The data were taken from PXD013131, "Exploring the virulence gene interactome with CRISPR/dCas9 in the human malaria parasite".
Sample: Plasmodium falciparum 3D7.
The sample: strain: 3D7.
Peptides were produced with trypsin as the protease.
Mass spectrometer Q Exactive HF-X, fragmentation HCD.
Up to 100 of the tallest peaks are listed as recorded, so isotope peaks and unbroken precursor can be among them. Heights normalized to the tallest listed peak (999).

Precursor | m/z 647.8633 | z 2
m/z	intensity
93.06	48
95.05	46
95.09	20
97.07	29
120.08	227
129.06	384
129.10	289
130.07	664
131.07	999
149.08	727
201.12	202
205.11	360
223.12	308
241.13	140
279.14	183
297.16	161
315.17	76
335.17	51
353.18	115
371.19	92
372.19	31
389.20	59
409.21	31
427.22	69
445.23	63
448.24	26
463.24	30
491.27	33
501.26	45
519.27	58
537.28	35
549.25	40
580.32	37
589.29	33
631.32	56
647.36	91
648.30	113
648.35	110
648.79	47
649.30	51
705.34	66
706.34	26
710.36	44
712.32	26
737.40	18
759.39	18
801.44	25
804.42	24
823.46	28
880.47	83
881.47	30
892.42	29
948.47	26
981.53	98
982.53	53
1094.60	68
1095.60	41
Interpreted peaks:
imm. F 120.08
y1-H2O 129.10
b2 201.12
y8++ 491.27
y5 710.36
y6 823.46
y7 880.47
y8 981.53
y8 13C 982.53
y9 1094.60
y9 13C 1095.60
Sequences that fit:
- TVITGIEMFRK - highly likely, 90%
PTMs: none | Monoisotopic mass: 1293.7115 Da | Precursor error: +0.4 ppm | Share of listed intensity explained: 17% | Bond coverage: 5 of 10 | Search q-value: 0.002 | From protein: Elongation factor Tu (PF3D7_1330600, Q8IE20) | Position in protein: 366-376 | Protein's organism: Plasmodium falciparum | Neutral mass: 1293.712 Da